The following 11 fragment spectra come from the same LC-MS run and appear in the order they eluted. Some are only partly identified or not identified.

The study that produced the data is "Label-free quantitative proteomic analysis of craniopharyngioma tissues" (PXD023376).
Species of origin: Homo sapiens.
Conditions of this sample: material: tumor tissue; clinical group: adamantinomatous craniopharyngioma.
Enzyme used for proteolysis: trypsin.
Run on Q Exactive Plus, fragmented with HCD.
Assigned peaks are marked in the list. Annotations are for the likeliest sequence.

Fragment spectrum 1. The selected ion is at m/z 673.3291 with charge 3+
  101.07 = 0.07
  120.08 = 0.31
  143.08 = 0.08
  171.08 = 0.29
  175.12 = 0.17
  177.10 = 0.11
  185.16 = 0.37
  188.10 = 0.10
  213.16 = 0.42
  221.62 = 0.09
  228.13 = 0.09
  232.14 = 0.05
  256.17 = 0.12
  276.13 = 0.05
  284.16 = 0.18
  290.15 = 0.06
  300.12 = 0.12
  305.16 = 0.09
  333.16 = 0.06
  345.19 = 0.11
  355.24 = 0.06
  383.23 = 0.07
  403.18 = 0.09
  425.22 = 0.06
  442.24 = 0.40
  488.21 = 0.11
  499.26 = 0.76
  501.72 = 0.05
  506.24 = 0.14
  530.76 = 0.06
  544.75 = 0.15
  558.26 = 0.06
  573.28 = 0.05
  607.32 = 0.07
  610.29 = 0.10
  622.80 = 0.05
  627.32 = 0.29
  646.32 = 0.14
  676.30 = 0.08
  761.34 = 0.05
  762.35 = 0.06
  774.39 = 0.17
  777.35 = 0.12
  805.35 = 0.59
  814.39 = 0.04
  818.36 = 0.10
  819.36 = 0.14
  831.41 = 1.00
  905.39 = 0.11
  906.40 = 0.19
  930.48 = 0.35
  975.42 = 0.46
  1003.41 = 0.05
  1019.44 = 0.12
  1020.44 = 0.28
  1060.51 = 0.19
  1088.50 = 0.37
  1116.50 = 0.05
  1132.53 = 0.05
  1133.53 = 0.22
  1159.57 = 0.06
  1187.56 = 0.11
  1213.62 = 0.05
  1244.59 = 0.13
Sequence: no peptide assigned

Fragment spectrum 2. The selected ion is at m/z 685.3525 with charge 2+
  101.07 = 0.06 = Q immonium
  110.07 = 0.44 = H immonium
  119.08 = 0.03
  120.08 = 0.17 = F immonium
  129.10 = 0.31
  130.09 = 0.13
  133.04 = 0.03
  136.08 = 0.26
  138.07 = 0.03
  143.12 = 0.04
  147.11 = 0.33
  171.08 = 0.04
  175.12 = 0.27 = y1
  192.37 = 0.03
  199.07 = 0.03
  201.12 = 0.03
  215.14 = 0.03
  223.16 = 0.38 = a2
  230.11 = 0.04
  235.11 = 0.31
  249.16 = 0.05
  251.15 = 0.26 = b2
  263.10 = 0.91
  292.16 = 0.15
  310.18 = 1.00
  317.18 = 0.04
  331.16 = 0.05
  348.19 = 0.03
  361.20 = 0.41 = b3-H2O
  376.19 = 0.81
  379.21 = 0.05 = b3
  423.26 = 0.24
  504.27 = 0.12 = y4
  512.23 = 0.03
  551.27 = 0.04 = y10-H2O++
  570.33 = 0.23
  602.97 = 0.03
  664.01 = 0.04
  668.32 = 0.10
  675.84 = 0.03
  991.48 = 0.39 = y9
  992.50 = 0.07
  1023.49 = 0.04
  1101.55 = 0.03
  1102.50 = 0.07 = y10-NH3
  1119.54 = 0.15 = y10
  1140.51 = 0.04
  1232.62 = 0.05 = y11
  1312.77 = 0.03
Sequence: HIQPGAFDTLDR (low, 60%)

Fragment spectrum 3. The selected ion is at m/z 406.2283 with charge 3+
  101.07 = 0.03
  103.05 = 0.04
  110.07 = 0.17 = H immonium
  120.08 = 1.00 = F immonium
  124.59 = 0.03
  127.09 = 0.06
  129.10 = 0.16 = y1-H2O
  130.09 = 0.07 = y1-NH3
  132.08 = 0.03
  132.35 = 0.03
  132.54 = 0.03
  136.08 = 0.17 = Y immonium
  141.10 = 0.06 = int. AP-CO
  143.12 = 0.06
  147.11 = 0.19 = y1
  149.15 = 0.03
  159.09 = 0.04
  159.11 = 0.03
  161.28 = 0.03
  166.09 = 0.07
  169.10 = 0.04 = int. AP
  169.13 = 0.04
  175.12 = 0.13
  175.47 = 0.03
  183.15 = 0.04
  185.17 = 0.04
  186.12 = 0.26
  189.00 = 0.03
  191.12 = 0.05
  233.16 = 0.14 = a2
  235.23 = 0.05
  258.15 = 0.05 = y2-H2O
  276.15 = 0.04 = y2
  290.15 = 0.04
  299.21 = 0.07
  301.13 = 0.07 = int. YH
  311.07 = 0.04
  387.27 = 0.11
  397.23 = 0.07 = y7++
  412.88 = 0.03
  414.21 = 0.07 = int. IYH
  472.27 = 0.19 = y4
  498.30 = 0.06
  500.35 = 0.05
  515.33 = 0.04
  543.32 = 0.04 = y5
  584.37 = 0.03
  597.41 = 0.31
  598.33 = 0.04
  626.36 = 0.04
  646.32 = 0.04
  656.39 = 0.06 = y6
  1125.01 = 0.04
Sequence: FIYHLAPVEK (fairly high, 95%)
Precursor error: -1.7 ppm

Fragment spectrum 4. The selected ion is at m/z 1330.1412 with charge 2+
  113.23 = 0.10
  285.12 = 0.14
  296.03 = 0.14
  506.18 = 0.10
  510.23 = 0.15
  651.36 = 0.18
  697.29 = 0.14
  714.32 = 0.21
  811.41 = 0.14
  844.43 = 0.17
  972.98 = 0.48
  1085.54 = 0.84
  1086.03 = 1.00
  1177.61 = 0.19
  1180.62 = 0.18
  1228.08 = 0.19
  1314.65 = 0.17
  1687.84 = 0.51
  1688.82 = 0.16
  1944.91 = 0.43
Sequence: unknown

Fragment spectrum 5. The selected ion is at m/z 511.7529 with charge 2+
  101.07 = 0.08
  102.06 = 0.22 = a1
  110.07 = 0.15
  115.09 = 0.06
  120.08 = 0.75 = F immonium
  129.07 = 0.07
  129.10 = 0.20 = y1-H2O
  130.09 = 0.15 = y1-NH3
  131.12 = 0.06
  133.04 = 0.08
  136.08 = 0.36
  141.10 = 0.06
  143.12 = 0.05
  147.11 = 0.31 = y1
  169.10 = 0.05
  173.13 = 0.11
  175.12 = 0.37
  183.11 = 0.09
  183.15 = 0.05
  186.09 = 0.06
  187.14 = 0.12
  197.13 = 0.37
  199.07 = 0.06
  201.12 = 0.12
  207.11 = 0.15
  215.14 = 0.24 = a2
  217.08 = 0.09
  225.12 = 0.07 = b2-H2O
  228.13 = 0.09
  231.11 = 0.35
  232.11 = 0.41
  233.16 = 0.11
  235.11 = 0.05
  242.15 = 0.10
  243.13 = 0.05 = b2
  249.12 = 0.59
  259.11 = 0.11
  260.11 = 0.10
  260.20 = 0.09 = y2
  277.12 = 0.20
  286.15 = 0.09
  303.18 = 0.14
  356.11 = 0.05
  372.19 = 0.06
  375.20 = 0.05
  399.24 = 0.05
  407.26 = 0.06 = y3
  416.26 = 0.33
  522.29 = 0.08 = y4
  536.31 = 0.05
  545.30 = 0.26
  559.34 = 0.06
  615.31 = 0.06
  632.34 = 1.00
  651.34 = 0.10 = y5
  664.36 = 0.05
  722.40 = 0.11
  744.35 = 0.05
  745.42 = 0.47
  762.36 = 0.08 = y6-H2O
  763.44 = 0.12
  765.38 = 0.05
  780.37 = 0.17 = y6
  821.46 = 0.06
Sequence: ELEEDFIK (fairly high, 90%)
Precursor error: -5.4 ppm

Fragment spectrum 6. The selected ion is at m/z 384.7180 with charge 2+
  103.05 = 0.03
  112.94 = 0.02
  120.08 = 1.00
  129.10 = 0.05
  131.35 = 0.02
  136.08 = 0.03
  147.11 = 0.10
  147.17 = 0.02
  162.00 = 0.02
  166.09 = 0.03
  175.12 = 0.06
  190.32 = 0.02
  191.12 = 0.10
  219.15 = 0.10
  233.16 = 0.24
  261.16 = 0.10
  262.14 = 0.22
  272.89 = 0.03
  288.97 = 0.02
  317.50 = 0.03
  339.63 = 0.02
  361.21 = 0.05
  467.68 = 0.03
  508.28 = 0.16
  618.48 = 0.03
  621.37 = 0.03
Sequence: none found

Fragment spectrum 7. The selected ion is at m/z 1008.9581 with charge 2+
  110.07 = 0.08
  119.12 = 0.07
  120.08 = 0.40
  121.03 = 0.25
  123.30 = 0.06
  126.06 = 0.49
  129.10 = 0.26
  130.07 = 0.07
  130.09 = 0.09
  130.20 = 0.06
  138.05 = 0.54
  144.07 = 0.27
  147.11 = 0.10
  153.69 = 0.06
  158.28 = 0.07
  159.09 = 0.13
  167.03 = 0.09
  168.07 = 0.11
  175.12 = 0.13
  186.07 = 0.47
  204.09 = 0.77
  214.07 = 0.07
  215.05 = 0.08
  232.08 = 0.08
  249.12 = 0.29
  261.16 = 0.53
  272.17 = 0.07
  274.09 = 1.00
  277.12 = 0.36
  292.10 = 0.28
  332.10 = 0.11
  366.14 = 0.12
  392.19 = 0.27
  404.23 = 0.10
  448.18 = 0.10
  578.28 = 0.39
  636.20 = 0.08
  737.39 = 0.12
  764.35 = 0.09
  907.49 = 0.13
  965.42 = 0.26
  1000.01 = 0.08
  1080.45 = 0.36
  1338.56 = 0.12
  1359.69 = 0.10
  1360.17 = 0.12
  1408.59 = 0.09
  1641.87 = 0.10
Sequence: no confident match
A peptide near this m/z would explain some peaks: FEGNC[Carbamidomethyl]AEQDGSGWWMNK [z=2] - y1 147.11, y2 261.16, b2 277.12, y3 392.19, b4 448.18, y4 578.28, y5 764.35, y9 1080.45, y12 1408.59

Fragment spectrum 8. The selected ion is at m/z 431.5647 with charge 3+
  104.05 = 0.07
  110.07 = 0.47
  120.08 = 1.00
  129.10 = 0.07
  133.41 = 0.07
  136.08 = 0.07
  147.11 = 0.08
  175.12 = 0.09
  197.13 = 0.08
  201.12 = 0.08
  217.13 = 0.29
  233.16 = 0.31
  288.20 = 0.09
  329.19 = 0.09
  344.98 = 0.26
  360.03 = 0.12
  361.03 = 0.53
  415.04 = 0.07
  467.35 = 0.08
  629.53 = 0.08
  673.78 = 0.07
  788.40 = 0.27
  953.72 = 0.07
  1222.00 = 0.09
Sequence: unidentified

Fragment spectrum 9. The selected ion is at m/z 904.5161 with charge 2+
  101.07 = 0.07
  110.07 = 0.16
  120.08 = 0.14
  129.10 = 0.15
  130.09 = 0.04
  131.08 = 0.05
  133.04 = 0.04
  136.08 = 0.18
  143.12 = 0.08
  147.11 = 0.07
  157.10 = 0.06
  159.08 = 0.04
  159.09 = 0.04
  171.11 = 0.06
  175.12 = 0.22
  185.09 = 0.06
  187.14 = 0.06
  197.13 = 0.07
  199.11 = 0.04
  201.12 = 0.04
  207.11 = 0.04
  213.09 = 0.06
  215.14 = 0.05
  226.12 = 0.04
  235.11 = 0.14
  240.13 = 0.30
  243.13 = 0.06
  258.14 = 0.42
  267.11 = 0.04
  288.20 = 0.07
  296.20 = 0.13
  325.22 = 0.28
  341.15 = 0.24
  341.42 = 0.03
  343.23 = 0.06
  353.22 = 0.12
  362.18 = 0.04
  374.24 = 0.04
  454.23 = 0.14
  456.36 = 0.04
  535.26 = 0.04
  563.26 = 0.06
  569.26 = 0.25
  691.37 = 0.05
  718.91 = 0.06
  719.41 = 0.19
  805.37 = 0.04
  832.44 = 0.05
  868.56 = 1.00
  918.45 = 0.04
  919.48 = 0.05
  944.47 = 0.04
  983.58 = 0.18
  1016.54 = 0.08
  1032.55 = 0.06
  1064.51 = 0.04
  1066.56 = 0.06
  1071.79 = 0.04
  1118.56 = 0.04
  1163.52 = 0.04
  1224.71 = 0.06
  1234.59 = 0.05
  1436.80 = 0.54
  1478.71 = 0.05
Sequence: unassigned

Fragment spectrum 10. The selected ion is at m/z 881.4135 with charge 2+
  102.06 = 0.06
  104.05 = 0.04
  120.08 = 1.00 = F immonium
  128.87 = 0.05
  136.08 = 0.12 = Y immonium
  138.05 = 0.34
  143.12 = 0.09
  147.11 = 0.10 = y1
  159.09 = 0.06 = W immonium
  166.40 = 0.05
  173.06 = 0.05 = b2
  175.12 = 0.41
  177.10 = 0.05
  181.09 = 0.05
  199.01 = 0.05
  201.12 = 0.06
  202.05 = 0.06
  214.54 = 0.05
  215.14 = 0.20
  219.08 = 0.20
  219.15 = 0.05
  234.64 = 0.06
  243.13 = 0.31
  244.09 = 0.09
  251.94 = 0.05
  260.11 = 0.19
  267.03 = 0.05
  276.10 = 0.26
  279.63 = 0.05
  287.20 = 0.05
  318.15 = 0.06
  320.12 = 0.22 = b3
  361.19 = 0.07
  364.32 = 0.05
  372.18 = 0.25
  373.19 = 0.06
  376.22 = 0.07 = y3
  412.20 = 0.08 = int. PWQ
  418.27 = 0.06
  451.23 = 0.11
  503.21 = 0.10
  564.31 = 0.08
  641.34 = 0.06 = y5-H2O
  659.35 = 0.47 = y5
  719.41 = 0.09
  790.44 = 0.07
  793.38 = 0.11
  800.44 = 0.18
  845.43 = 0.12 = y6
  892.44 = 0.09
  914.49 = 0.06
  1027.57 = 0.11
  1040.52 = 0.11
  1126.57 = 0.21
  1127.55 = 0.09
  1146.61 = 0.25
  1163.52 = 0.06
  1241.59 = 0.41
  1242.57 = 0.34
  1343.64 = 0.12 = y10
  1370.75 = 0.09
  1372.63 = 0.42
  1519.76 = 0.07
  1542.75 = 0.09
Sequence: GDFVTSFYWPWQTK (fairly high, 90%)
Precursor error: -4.2 ppm
Further peaks fit a co-eluting peptide: LEEMINELAVAMTAVK [z=2] - b2 243.13, b3 372.18, y4 418.27, b4 503.21, y7 719.41, y11 1146.61

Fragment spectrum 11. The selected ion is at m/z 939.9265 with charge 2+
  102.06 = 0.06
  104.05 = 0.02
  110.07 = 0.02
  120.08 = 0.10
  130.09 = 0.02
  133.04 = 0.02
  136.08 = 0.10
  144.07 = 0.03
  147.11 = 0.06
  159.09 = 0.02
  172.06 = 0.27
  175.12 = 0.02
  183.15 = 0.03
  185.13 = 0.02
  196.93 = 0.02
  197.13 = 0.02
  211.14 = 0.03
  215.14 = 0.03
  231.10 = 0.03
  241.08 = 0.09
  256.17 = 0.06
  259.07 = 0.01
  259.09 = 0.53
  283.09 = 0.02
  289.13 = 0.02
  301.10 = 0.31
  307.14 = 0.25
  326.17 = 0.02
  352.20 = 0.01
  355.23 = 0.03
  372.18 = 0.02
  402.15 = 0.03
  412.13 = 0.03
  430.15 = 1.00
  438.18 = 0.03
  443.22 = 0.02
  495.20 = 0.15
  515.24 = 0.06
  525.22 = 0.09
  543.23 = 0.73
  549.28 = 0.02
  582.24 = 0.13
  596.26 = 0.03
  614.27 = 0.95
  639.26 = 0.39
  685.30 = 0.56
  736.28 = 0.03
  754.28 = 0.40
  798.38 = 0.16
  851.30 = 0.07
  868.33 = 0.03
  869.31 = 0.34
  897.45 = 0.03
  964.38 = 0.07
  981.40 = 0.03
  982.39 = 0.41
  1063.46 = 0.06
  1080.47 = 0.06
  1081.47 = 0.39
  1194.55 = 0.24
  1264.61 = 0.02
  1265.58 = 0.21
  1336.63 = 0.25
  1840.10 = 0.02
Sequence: no peptide assigned